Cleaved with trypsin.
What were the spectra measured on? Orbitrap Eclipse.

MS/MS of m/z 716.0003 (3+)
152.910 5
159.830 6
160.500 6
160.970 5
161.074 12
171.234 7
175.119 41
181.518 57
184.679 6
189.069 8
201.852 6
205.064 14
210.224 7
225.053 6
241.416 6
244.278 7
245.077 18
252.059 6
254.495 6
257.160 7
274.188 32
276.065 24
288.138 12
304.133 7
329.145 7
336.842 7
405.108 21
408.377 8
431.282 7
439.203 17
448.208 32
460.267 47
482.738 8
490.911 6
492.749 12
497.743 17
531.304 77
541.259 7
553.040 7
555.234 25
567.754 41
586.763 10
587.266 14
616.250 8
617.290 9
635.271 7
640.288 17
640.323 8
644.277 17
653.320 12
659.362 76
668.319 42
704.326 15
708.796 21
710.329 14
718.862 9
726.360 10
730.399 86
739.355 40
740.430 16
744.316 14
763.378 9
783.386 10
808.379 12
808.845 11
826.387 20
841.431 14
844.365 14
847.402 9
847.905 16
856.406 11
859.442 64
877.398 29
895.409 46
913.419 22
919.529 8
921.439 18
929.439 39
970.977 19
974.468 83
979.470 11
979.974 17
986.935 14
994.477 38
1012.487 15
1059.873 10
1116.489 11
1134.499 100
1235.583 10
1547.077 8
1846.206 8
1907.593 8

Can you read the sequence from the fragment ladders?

From precursor m/z 716.0003 and charge 3+, the neutral mass comes to 2144.979 Da.

y series read C-terminus first; origin at water plus a proton (19.018):
y1 175.119: +156.101 = R
y2 274.188: +99.069 = V
y3 460.267: +186.079 = W
y4 531.304: +71.037 = A
y5 659.362: +128.058 = Q
y6 730.399: +71.037 = A
y7 859.442: +129.043 = E
y8 974.468: +115.026 = D
y9 1134.499: +160.031 = C(+57.02)
Intact peptide (MH+) less the final y ion: 1011.49 = a gap (residues unknown)

b ladder from the N-terminus, baseline proton = 1.007:
b(n) 555.234: +554.227 = a gap (residues unknown)
b(n) 668.319: +113.085 = L/I
b(n) 739.355: +71.036 = A
b(n) 826.387: +87.032 = S
b(n) 913.419: +87.032 = S
b(n) 1012.487: +99.068 = V

So far the sequence reads {554.227}LASSVC(+57.02)DEAQAWVR, with masses in place of the unread parts. L is written for L/I.

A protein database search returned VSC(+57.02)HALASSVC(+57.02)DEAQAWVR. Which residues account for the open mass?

VSC(+57.02)HA weighs 554.227, for the gap of 554.227.
Peptide mass: 2144.973 Da (calculated).

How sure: 99%
Identified fragments:
175.119  y1
274.188  y2
460.267  y3
531.304  y4
659.362  y5
730.399  y6
859.442  y7
974.468  y8
1134.499  y9
567.754  y9++
617.290  y10++
704.326  y12++
555.234  b5
668.319  b6
739.355  b7
826.387  b8
913.419  b9
1012.487  b10
586.763  b11++
644.277  b12++
708.796  b13++
744.316  b14++
257.160  y2-NH3
841.431  y7-H2O
1116.489  y9-H2O
808.379  b8-H2O
895.409  b9-H2O
448.208  b9-H2O++
994.477  b10-H2O
497.743  b10-H2O++
635.271  b12-H2O++
640.323  a6
710.329  precursor-NH3+++
245.077  int DE
276.065  int C(+57.02)D
329.145  int EAQ
405.108  int C(+57.02)DE
587.266  b11++ M+1